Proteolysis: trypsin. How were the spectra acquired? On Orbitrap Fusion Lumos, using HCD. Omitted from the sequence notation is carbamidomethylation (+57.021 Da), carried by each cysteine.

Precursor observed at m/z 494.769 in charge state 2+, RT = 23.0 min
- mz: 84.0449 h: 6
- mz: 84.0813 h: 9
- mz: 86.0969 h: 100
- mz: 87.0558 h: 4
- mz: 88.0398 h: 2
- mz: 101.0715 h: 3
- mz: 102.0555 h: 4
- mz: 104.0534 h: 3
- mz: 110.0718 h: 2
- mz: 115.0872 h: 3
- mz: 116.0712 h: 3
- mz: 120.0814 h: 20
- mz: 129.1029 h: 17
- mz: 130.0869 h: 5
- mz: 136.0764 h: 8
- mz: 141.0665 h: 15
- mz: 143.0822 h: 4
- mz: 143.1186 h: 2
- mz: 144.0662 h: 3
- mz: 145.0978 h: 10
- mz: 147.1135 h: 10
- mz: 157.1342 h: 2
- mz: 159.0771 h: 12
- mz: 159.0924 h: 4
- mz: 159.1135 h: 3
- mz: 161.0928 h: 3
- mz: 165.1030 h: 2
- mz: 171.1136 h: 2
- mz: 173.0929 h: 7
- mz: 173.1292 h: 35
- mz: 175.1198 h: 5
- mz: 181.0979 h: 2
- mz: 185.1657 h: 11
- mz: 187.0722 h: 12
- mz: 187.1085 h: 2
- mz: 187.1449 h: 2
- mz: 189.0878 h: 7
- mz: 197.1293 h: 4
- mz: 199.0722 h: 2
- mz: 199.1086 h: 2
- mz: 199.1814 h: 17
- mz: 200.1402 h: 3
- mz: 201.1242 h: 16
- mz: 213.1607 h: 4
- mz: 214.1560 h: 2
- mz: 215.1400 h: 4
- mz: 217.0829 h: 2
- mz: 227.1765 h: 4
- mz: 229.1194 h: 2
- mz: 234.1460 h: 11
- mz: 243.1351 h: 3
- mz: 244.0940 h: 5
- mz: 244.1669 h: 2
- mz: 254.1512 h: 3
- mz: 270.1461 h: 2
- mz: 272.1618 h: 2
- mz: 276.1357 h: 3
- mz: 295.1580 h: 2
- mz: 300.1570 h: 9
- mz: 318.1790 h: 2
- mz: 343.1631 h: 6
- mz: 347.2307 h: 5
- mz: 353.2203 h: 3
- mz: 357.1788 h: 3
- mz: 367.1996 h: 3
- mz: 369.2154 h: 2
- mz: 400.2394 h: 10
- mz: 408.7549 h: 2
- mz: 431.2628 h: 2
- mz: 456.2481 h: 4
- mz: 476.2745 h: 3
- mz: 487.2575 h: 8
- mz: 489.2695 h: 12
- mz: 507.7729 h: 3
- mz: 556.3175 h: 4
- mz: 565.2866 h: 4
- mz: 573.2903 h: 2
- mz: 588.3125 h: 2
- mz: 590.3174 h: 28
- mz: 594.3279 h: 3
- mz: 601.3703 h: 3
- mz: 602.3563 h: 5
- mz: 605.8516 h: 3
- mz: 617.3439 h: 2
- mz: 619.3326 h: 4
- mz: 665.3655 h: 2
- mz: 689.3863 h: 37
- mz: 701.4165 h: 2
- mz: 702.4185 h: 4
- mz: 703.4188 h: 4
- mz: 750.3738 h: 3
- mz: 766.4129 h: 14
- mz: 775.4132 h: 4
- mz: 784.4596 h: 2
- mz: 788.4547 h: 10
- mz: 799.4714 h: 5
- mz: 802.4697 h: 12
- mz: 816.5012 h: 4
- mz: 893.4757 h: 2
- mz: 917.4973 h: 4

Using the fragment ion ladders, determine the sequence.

With a charge of 2+, the precursor at m/z 494.769 amounts to 987.523 Da as a neutral molecule.

y ions, from the C-terminus, starting at water plus a proton (19.018):
y1 147.1135: +128.0957 = K
y2 234.1460: +87.0325 = S
y3 347.2307: +113.0847 = L/I
y4 476.2745: +129.0438 = E
y5 590.3174: +114.0429 = N
y6 689.3863: +99.0689 = V
y7 802.4697: +113.0834 = L/I
y8 917.4973: +115.0276 = D
MH+ - last y ion: 71.03 = A

Series: b; read from: N-terminus; start: a proton (1.007):
b 187.0722: +186.0649 = a gap, perhaps W, or A + D, or E + G
b 300.1570: +113.0848 = L/I

Matched peptide: ADIVNEISK. Calculated mass: 987.524 Da. The steps do not tell L from I, so the letters chosen there are not shown by the ladders.

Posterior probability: 99%
Annotation:
ion	m/z
Imm-L/I	86.0969
y6	689.3863
y5	590.3174
y1-H2O	129.1029
b2	187.0722
y7	802.4697
a2	159.0771
y2	234.1460
y1	147.1135
Imm-K-NH3	84.0813
b3	300.1570
Imm-E-H2O	84.0449
internal VNE	343.1631
y1-NH3	130.0869
y3	347.2307
Imm-E	102.0555
internal IVNE	456.2481
y8	917.4973
Imm-N	87.0558
y4	476.2745
internal NEI	357.1788
a3	272.1618
y5-NH3	573.2903
Imm-D	88.0398
y7-H2O	784.4596